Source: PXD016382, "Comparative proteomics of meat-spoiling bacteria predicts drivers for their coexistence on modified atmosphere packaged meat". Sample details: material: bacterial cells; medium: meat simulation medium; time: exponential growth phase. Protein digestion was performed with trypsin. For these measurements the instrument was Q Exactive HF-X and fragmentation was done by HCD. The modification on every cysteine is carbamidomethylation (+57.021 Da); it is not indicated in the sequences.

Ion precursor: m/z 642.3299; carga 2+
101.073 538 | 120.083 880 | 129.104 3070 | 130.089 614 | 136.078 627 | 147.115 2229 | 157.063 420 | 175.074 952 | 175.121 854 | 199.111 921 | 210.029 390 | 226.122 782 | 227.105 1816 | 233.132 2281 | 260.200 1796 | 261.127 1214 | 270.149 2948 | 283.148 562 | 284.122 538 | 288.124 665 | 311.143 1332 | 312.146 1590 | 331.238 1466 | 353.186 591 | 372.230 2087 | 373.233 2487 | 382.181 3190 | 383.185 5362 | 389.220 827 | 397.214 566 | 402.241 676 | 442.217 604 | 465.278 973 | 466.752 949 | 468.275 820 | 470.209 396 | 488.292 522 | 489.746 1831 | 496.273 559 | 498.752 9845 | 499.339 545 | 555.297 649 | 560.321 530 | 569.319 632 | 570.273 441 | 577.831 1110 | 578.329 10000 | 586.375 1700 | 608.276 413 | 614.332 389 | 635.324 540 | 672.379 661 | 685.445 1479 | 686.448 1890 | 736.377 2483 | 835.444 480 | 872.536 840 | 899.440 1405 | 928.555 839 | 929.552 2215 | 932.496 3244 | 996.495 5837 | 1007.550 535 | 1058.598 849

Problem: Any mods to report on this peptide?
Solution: Affirmative: oxidation on M7.

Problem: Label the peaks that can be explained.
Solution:
ion	m/z
y1+	147.115
y4+	389.220
y5+	488.292
y6+	635.324
y7+	736.377
y8+	899.440
y9+	996.495
y9++	498.752
y10++	555.297
b2+	175.074
y1-H2O+	129.104
y1-NH3+	130.089
y7-CH4SO+	672.379
y8-CH4SO+	835.444
y9-CH4SO+	932.496
y9-CH4SO++	466.752
y9-H2O++	489.746
b2-H2O+	157.063
b3-H2O+	270.149
Q immonium	101.073
Y immonium	136.078

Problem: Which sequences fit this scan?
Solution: SSIPYTM[Oxidation]VGGQK, 99%
Likely interfering peptide: GAPEGWVSPVKR [z=2] - y1+ 175.121, b3+ 226.122, y4+ 499.339, y5+ 586.375, y6+ 685.445, y8+ 928.555